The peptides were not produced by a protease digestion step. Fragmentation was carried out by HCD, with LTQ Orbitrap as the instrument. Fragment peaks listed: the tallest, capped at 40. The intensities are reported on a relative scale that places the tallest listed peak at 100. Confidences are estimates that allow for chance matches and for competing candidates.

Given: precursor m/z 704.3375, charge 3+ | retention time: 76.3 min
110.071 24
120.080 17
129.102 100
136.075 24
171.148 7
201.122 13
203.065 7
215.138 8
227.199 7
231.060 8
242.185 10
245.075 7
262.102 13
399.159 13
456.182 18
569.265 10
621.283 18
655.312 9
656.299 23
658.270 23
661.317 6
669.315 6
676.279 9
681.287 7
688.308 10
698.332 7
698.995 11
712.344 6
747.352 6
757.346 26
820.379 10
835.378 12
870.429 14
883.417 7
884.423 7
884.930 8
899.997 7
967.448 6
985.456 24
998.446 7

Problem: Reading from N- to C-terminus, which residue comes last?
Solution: The residue is glutamate (E).

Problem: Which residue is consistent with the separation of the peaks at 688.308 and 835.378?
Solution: That is a gap of 147.070, so it matches phenylalanine (F) (residue mass 147.068).

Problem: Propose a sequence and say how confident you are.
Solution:
1. DDLKTDFYKDLTSLGHNE (prob. 0.99)

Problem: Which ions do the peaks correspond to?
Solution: 110.071 (Imm-H) | 120.080 (Imm-F) | 136.075 (Imm-Y) | 201.122 (internal SL) | 203.065 (a2) | 215.138 (internal LT) | 231.060 (b2) | 242.185 (internal LK) | 245.075 (y2-17) | 262.102 (y2) | 399.159 (y3) | 456.182 (y4) | 569.265 (y5) | 621.283 (b10^2) | 656.299 (y6) | 669.315 (b11-17^2) | 688.308 (b6) | 698.332 (p-18^3) | 712.344 (y12^2) | 757.346 (y7) | 820.379 (y14^2) | 835.378 (b7) | 870.429 (y8) | 884.423 (y15^2) | 884.930 (y15^2 13C) | 967.448 (y9-18) | 985.456 (y9) | 998.446 (b8)

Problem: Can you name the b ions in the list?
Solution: b2, b6, b7, b8 and b10.